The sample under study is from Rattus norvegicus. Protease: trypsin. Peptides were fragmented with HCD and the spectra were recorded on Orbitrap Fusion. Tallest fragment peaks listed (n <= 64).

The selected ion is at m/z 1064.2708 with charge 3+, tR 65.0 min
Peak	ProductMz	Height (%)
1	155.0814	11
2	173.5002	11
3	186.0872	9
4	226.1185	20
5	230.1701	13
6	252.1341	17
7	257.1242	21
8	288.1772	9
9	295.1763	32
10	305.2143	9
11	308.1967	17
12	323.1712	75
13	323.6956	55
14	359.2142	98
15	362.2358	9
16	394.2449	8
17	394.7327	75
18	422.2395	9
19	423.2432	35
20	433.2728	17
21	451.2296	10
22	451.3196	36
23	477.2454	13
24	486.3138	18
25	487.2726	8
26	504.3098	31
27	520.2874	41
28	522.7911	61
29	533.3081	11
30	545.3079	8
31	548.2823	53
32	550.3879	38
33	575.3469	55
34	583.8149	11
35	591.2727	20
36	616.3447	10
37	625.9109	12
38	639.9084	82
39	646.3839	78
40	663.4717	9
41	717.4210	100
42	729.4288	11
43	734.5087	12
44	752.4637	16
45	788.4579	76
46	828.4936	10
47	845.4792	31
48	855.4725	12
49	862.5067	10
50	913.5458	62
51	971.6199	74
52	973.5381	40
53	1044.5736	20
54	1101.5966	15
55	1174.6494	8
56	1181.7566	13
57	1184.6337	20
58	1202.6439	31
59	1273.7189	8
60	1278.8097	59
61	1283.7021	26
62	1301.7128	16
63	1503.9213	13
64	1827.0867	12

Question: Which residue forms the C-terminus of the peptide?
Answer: Lysine [K].

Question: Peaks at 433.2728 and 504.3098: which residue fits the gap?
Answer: A gap of 71.0370 fits alanine (A), residue mass 71.0371.

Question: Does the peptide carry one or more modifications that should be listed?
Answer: Yes. Reportable: a TMTpro tag on the N-terminus, oxidation on M26 and a TMTpro tag on K30.

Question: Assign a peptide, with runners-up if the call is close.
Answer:
- [TMTpro]-GAAAAAAGQAGTVPPGAPGAPPLPGM[Oxidation]AIVK[TMTpro]: 95%

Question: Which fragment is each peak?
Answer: internal-PGA (226.1185), internal-PPG (252.1341), internal-AGQ (257.1242), whole tag (305.2143), internal-PPL (308.1967), internal-PPGA (323.1712), b(1) (362.2358), b(2) (433.2728), internal-PGAPGA (451.2296), y(1) (451.3196), internal-PPGAPG (477.2454), b(3) (504.3098), internal-PGAPPL (533.3081), y(2) (550.3879), b(4) (575.3469), b(5) (646.3839), y(3) (663.4717), b(6) (717.4210), y(4) (734.5087), b(7) (788.4579), b(8) (845.4792), y(7)-CH4SO (971.6199), b(9) (973.5381), b(10) (1044.5736), b(11) (1101.5966), a(12) (1174.6494), y(9)-CH4SO (1181.7566), b(12)-H2O (1184.6337), b(12) (1202.6439), a(13) (1273.7189), y(10)-CH4SO (1278.8097), b(13)-H2O (1283.7021), b(13) (1301.7128), y(13)-CH4SO (1503.9213)

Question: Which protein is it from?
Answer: Transcription intermediary factor 1-beta (Trim28, O08629), residues 526 to 555 (other genes whose proteins hold it: 1).

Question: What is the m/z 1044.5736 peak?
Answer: That peak, m/z 1044.5736, is b(10): the first 10 residues (GAAAAAAGQA), charge 1+.